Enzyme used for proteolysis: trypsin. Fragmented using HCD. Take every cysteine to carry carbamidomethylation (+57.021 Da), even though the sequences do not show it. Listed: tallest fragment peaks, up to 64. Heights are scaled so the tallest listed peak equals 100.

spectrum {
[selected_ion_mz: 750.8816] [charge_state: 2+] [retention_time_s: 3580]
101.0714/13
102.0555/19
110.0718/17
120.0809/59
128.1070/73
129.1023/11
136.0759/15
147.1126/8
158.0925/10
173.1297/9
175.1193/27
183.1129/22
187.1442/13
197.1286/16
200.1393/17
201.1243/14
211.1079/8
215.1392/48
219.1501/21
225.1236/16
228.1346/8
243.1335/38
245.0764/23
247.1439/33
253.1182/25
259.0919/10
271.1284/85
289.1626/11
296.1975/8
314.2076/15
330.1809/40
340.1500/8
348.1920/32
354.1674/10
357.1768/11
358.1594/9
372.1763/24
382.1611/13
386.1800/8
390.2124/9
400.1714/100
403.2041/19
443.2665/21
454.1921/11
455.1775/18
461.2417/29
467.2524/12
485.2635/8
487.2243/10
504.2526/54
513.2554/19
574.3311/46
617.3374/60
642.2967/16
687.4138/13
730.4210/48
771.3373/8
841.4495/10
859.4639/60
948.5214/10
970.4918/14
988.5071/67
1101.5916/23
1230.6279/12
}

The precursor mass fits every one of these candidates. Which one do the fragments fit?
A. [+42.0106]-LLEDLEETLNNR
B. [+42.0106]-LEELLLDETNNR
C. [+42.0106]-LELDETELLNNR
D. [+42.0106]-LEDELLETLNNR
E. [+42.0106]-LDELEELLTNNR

Selected: E, [+42.0106]-LDELEELLTNNR. b and y ions that find a matching peak: 6 for A, 4 for B, 7 for C, 8 for D and 15 for E.

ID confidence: 99%
Fragment annotation:
| m/z | ion |
|---|---|
| 102.0555 | imm. E |
| 128.1070 | a1 |
| 158.0925 | y1-NH3 |
| 175.1193 | y1 |
| 187.1442 | int. LT-CO |
| 197.1286 | int. LT-H2O |
| 215.1392 | int. LT |
| 243.1335 | a2 |
| 245.0764 | int. DE |
| 253.1182 | b2-H2O |
| 259.0919 | int. EE |
| 271.1284 | b2 |
| 289.1626 | y2 |
| 340.1500 | int. DEL-H2O |
| 358.1594 | int. DEL |
| 372.1763 | a3 |
| 382.1611 | b3-H2O |
| 386.1800 | y3-NH3 |
| 400.1714 | b3 |
| 403.2041 | y3 |
| 485.2635 | a4 |
| 487.2243 | y4-NH3 |
| 504.2526 | y4 |
| 513.2554 | b4 |
| 617.3374 | y5 |
| 642.2967 | b5 |
| 730.4210 | y6 |
| 771.3373 | b6 |
| 841.4495 | y7-H2O |
| 859.4639 | y7 |
| 970.4918 | y8-H2O |
| 988.5071 | y8 |
| 1101.5916 | y9 |
| 1230.6279 | y10 |
Probably co-isolated: QVEDLQATFSSIHSFQDLSSSILAQSR/4 at m/z 749.38, with b2 228.1346, b3 357.1768, y3 390.2124, y5 574.3311, y6 687.4138